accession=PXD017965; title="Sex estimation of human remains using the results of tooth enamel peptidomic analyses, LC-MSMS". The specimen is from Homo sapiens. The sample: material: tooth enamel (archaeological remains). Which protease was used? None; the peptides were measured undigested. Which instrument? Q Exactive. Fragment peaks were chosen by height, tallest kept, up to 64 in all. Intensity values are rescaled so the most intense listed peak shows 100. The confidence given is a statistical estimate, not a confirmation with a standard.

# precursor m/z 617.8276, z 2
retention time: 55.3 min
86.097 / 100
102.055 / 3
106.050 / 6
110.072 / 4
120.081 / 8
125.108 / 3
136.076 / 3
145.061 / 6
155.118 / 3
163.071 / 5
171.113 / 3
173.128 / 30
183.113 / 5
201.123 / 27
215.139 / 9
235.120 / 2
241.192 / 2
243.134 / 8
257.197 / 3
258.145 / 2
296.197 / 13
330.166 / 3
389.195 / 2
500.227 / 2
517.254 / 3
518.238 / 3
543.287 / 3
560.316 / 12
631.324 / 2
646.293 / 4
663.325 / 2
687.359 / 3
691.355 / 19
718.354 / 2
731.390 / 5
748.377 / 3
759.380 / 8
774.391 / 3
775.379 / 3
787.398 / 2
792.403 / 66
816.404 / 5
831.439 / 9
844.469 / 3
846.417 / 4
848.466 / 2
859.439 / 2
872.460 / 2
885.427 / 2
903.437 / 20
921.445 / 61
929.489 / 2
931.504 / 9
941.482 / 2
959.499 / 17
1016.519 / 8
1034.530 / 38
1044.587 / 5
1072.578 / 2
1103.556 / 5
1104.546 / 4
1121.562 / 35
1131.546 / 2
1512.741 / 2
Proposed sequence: LSLETMRQLGS
Posterior probability: 99%
Molecular formula: C51H91N15O18S
Matched intensity: 86%
Bonds covered: 10 of 10
Protein: Ameloblastin (AMBN, Q9NP70)
Residues: 42-52
Protein's organism: Homo sapiens
Identified fragments: [(86.10, "imm L/I"), (102.06, "imm E"), (106.05, "y1+"), (145.06, "y2-H2O+"), (163.07, "y2+"), (171.11, "internal LG"), (173.13, "a2+"), (183.11, "b2-H2O+"), (201.12, "b2+"), (215.14, "internal LE-CO"), (243.13, "internal LE"), (258.15, "y3-H2O+"), (296.20, "b3-H2O+"), (330.17, "internal SLE"), (389.20, "internal TMR"), (517.25, "internal TMRQ"), (518.24, "internal ETMR"), (543.29, "y5-NH3+"), (560.32, "y5+"), (691.36, "y6+"), (774.39, "y7-H2O+"), (775.38, "y7-NH3+"), (792.40, "y7+"), (831.44, "b7+"), (903.44, "y8-H2O+"), (921.45, "y8+"), (931.50, "a8+"), (941.48, "b8-H2O+"), (959.50, "b8+"), (1016.52, "y9-H2O+"), (1034.53, "y9+"), (1044.59, "a9+"), (1072.58, "b9+"), (1103.56, "y10-H2O+"), (1104.55, "y10-NH3+"), (1121.56, "y10+")]